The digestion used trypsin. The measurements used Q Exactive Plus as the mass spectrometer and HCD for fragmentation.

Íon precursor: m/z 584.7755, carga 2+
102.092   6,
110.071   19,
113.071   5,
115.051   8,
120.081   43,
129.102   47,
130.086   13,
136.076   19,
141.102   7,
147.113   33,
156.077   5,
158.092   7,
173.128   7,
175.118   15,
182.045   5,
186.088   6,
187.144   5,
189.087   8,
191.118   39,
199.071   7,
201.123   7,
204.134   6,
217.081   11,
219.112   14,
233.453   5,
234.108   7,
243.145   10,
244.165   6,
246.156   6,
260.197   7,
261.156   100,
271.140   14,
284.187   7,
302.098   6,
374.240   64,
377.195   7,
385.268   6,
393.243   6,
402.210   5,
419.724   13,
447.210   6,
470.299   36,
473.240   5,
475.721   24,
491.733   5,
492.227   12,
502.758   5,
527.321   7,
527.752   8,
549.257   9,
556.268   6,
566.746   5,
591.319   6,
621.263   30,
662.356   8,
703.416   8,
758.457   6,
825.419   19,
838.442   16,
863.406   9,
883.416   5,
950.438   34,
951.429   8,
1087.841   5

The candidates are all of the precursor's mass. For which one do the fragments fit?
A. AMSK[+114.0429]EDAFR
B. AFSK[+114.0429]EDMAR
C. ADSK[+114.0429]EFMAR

B, namely AFSK[+114.0429]EDMAR. Ion types: b and y; matched: 2 for A, 10 for B and 5 for C.

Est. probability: 0.99
Assigned peaks: 120.081 is immonium F, 158.092 is y1-NH3+, 175.118 is y1+, 191.118 is a2+, 219.112 is b2+, 246.156 is y2+, 377.195 is y3+, 475.721 is y7++, 492.227 is y4+, 549.257 is y8++, 621.263 is y5+, 863.406 is y6+, 950.438 is y7+